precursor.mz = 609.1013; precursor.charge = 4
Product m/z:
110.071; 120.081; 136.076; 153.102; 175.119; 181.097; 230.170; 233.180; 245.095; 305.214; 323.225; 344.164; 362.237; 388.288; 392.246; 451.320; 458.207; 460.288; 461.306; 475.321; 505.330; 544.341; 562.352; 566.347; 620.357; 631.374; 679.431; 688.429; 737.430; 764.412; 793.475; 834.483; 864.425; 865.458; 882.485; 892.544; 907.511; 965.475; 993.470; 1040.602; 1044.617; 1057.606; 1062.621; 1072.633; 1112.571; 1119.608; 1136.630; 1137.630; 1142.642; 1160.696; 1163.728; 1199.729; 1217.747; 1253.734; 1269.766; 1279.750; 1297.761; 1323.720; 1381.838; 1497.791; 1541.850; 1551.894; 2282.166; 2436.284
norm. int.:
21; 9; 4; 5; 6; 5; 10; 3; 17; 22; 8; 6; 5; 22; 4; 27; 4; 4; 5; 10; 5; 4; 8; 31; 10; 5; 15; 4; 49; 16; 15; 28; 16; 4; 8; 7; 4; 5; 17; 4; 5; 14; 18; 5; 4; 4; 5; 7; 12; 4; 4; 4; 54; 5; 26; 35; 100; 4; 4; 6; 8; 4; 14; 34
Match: [TMTpro]-GLSSDTK[TMTpro]PM[Oxidation]VNLDK[TMTpro] (very strong, 99%)
Elemental formula: C87[13C]21H184N20[15N]6O33S
Precursor error: -0.2 ppm
Intensity explained: 45%
Backbone bonds with an ion: 11 of 13
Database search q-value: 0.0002
Precursor neutral mass: 2432.376 Da
Order not shown by the fragments: S4-D5, P8-M9
Assignments: 451.320 y1+, 566.347 y2+, 679.431 y3+, 793.475 y4+, 892.544 y5+, 1136.630 y7+, 362.237 b1+, 475.321 b2+, 562.352 b3+, 764.412 b5+, 865.458 b6+, 1297.761 b7+, 1541.850 b9+, 1072.633 y7-CH4SO+, 1119.608 y7-NH3+, 1551.894 y8-NH3+, 544.341 b3-H2O+, 631.374 b4-H2O+, 1279.750 b7-H2O+, 1269.766 a7+, 344.164 internal PM[Oxidation]V, 458.207 internal PM[Oxidation]VN, 305.214 cleaved tag, 1137.630 y7+ isotope

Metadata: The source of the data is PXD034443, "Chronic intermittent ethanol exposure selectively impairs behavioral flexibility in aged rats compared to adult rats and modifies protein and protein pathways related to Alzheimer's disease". Sample origin: Rattus norvegicus. Recorded for this sample: material: hippocampus; time: young adult (8 weeks old at start); tmt mix: ethanol gavage and water gavage rats; fraction: 8. Digested with trypsin. Tandem mass spectra were obtained on Q Exactive HF.